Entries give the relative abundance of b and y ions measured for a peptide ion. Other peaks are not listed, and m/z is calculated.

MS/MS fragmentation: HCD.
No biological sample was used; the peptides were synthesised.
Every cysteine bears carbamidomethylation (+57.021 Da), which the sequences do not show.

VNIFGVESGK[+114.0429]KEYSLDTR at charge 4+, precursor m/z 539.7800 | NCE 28
175.119 2 y1
214.119 63 b2
276.167 61 y2
327.203 11 b3
377.690 2 y6^2
391.194 14 y3
425.235 1 b11^3
466.572 6 y11^3
504.278 12 y4
506.259 5 y8^2
509.586 4 y12^3
531.293 10 b5
542.609 7 y13^3
561.616 19 y14^3
573.301 2 b10^2
591.310 19 y5
610.639 51 y15^3
627.328 6 y9^2
630.361 5 b6
648.334 18 y16^3
655.839 21 y10^2
686.348 5 y17^3
699.355 64 y11^2
701.870 1 b12^2
754.373 11 y6
759.404 1 b7
763.876 69 y12^2
813.410 15 y13^2
841.921 100 y14^2
883.416 8 y7
915.455 80 y15^2
1011.511 4 y8

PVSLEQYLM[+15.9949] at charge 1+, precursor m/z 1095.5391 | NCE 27
166.053 13 y1
197.128 7 b2
279.137 15 y2
284.160 16 b3
397.245 14 b4
442.201 10 y3
526.287 48 b5
570.259 21 y4
654.346 78 b6
699.302 8 y5
812.386 4 y6
817.409 100 b7
899.418 8 y7
930.493 63 b8

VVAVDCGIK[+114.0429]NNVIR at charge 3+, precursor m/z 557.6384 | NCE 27
175.119 11 y1
199.144 30 b2
270.181 8 b3
288.203 8 y2
387.271 3 y3
429.251 3 y6^2
484.277 2 b5
485.793 2 y7^2
501.314 5 y4
514.304 3 y8^2
585.800 3 b10^2
594.319 20 y9^2
615.357 17 y5
642.822 3 b11^2
651.833 33 y10^2
701.367 18 y11^2
736.886 100 y12^2
786.420 17 y13^2
857.495 24 y6
970.579 3 y7
1027.601 11 y8
1187.631 2 y9
1302.658 5 y10

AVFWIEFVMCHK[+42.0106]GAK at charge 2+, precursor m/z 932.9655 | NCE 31
147.113 5 y1
171.113 27 b2
275.171 10 y3
318.181 57 b3
445.277 13 y4
504.261 32 b4
582.336 11 y5
742.366 34 y6
847.913 9 y13^2
873.407 49 y7
972.475 29 y8
1119.544 64 y9
1248.586 100 y10
1361.670 53 y11
1547.750 11 y12

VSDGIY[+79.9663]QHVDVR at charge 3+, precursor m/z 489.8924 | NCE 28
175.119 21 y1
187.108 20 b2
274.187 100 y2
389.214 16 y3
488.283 6 y4
498.719 33 y7^2
555.261 13 y8^2
583.771 57 y9^2
625.342 19 y5
641.285 52 y10^2
684.801 55 y11^2
753.400 12 y6
980.387 5 b8
996.430 22 y7

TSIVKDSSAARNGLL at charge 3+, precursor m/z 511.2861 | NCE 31
132.102 100 y1
189.087 38 b2
286.679 9 y5^2
302.171 22 b3
401.239 12 b4
502.262 6 y10^2
566.309 41 y11^2
572.352 9 y5
615.844 44 y12^2
643.389 44 y6
644.336 84 b13^2
672.386 50 y13^2
700.878 56 b14^2
714.426 19 y7
715.902 47 y14^2
801.458 9 y8
818.425 6 b8
888.490 12 y9
889.463 6 b9
1003.517 22 y10
1131.612 9 y11

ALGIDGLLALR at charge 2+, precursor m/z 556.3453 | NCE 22
175.119 6 y1
185.128 60 b2
242.150 34 b3
288.203 10 y2
355.234 34 b4
359.240 22 y3
435.774 3 y8^2
464.285 16 y9^2
470.261 19 b5
472.324 28 y4
520.827 16 y10^2
527.282 5 b6
585.408 7 y5
640.366 9 b7
642.430 35 y6
753.451 6 b8
757.457 100 y7
824.488 3 b9
870.541 8 y8
927.562 78 y9
937.572 2 b10

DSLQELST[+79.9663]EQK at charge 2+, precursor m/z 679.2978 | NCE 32
147.113 74 y1
203.066 70 b2
275.171 69 y2
316.150 31 b3
404.214 27 y3
573.251 49 b5
672.260 56 y5
785.344 100 y6
914.387 82 y7

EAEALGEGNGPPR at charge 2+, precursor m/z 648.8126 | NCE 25
201.087 14 b2
272.172 2 y2
330.130 11 b3
369.224 9 y3
401.167 15 b4
426.246 9 y4
448.733 5 y9^2
484.251 2 y10^2
514.251 12 b5
540.289 3 y5
548.773 6 y11^2
571.272 3 b6
597.310 20 y6
700.315 4 b7
726.353 12 y7
783.374 100 y8
896.458 29 y9
928.401 3 b10
967.496 19 y10
1096.538 6 y11

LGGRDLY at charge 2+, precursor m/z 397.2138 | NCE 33
171.113 3 b2
182.081 13 y1
250.135 2 b5^2
499.262 18 b5
566.293 1 y4
612.346 4 b6
623.315 15 y5
680.336 100 y6

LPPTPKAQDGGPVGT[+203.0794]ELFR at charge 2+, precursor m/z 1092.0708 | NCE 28
175.119 7 y1
211.144 28 b2
409.245 19 b4
435.271 2 y3
705.429 3 b7
833.488 3 b8
887.952 25 y15^2
925.463 10 y6
948.515 27 b9
987.002 18 y17^2
1035.529 100 y18^2
1235.627 31 y10
1350.654 3 y11
1478.712 3 y12
1549.749 3 y13
1774.897 8 y15
1875.945 3 y16
1972.997 7 y17

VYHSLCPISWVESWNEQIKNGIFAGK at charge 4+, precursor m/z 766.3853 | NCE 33
147.113 14 y1
204.134 46 y2
263.139 1 b2
275.171 38 y3
380.676 13 b6^2
400.198 27 b3
417.745 2 y8^2
422.240 52 y4
429.202 25 b7^2
485.744 7 b8^2
487.230 18 b4
529.260 11 b9^2
535.324 5 y5
592.345 18 y6
600.314 26 b5
602.838 4 y11^2
622.300 3 b10^2
659.859 19 y12^2
669.343 32 y17^3
706.388 26 y7
752.899 21 y13^2
760.345 100 b6
768.399 2 y20^3
796.415 40 y14^2
834.483 36 y8
857.397 5 b7
860.936 50 y15^2
910.471 35 y16^2
947.567 16 y9
970.482 19 b8
988.488 2 y25^3
1003.510 10 y17^2
1047.026 20 y18^2
1057.514 19 b9
1075.626 11 y10
1204.668 10 y11
1243.593 6 b10
1318.711 17 y12
1342.661 3 b11
1504.791 4 y13
1558.736 2 b13
1591.823 4 y14
1720.865 2 y15